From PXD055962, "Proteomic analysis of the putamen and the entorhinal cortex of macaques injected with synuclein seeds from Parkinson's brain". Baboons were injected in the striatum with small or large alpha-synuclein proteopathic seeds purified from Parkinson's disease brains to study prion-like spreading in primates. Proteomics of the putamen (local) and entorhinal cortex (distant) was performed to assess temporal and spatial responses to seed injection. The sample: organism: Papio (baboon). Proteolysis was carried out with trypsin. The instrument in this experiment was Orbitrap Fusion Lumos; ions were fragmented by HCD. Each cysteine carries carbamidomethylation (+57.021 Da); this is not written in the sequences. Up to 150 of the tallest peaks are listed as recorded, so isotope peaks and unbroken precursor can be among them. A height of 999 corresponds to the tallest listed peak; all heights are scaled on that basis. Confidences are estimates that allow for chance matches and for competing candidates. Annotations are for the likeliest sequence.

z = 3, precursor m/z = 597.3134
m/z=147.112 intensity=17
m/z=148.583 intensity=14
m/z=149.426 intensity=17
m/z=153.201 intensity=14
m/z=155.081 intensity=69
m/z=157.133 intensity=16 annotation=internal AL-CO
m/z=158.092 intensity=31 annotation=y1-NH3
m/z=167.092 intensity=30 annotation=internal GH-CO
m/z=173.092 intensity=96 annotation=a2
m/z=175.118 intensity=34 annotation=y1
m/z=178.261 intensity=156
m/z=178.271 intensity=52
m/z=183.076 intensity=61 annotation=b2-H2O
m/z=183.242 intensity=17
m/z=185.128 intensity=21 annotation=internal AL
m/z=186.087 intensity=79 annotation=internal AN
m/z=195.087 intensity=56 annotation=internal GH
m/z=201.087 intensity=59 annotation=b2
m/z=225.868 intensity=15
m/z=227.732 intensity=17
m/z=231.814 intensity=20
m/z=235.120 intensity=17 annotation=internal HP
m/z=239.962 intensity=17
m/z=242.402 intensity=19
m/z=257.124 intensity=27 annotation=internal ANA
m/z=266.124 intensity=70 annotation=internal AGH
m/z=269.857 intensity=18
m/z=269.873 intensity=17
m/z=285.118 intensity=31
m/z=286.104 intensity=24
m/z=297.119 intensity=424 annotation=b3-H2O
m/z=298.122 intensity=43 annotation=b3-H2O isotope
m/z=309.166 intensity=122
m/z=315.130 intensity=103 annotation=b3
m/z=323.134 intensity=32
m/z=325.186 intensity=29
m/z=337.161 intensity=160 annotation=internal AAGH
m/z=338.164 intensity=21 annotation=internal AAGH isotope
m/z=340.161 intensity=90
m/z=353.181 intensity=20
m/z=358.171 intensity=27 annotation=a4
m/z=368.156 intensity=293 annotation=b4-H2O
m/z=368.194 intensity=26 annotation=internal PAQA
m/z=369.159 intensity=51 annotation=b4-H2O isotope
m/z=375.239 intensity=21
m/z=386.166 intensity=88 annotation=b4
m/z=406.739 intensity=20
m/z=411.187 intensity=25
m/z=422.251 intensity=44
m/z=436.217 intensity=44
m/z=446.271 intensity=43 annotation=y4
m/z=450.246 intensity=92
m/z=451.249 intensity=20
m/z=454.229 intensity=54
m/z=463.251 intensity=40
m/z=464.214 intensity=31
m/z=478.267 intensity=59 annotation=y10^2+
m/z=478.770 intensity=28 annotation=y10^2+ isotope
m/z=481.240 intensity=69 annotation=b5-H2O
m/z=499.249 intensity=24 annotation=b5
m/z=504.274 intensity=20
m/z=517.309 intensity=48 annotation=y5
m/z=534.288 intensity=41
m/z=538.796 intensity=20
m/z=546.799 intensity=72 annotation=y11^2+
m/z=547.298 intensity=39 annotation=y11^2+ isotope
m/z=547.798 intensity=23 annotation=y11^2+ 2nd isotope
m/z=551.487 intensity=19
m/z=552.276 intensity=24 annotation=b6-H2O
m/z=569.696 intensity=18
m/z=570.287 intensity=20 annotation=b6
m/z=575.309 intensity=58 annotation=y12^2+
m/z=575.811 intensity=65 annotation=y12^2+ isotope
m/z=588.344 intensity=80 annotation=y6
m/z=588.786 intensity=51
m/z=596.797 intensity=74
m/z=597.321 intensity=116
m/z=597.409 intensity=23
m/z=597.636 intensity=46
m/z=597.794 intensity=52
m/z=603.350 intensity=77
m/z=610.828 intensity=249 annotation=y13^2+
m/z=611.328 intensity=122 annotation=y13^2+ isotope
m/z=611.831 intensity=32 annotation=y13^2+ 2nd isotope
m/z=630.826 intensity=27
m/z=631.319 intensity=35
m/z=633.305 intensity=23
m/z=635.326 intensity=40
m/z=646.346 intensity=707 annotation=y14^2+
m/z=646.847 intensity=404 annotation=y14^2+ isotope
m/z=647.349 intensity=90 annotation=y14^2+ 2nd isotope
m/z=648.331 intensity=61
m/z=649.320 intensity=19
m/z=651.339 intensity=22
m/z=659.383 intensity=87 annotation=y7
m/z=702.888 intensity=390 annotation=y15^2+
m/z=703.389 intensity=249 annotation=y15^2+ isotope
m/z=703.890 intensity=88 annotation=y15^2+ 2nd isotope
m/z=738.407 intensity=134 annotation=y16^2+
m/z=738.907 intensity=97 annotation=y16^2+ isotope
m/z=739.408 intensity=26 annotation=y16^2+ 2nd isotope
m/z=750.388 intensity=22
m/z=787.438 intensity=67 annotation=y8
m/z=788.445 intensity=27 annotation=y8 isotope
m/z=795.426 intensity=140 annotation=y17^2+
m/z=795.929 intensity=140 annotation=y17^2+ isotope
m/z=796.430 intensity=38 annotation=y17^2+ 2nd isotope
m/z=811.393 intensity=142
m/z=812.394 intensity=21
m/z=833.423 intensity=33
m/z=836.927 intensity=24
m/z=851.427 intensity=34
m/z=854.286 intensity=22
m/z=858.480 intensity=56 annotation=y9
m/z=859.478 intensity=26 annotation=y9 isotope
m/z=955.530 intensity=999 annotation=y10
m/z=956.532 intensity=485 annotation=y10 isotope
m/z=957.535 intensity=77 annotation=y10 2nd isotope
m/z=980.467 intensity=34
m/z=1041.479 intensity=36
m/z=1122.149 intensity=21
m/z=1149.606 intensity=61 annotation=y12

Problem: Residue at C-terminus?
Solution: It is arginine (R).

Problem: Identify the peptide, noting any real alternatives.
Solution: {"EANALAAGHPAQAAAISAR": 0.99}
Apparently also in the isolation window: KFVEVM(+15.99)TEYNATQSK/3 at m/z 597.62, with y1 147.11, b3 375.24, y4 463.25, y5 534.29, b5 603.35, y6 648.33, b6 750.39, y7 811.39, b7 851.43, b8 980.47, y9 1041.48